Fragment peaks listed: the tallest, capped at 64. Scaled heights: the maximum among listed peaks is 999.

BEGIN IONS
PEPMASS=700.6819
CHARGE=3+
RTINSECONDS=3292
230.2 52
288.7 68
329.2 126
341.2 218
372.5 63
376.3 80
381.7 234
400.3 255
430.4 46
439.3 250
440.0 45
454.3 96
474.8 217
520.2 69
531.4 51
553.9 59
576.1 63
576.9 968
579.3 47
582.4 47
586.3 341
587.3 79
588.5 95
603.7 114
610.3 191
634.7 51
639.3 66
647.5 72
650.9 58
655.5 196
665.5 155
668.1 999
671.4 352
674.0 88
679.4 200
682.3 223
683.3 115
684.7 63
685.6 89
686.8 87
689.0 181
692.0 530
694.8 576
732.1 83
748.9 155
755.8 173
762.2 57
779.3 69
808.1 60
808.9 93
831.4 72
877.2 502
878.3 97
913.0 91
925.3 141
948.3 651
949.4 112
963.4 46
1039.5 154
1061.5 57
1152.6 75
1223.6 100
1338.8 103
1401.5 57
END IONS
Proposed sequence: [+229.1629]-NQNLPENIAN[+0.9840]GEHYTR (0.99)
Molecular formula: C86[13C]4H139N26[15N]O31 | Calculated mass: 2099.0235 Da | Matched intensity: 58% | Cleavages seen: 11 of 15 | Taxon: Mus musculus | Measured neutral mass: 2099.024 Da
Ion assignments:
- y4++, 288.7
- y6++, 381.7
- y3, 439.3
- b2-H2O, 454.3
- y8++, 474.8
- y9++, 531.4
- y4, 576.1
- b8++, 576.9
- y10-H2O++, 579.3
- b3, 586.3
- b3 isotope, 587.3
- y10++, 588.5
- a4, 671.4
- b4-NH3, 682.3
- b4-NH3 isotope, 683.3
- precursor-H2O+++, 694.8
- y13-H2O++, 748.9
- y6, 762.2
- b5-NH3, 779.3
- b13++, 831.4
- y7, 877.2
- y7 isotope, 878.3
- b14++, 913.0
- b6, 925.3
- y8, 948.3
- y8 isotope, 949.4
- b15++, 963.4
- b7, 1039.5
- y9, 1061.5
- b8, 1152.6
- b9, 1223.6
- b10, 1338.8
- y12, 1401.5

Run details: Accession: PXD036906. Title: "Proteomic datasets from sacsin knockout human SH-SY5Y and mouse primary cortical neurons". The sample comes from Mus musculus. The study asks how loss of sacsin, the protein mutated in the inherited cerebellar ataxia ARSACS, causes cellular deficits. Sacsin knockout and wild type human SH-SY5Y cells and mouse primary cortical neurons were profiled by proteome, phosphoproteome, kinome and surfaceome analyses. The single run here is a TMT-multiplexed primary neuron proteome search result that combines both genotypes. Proteolysis: trypsin. Fragmentation = CID. The fragment scans are low resolution (about ±0.5 m/z).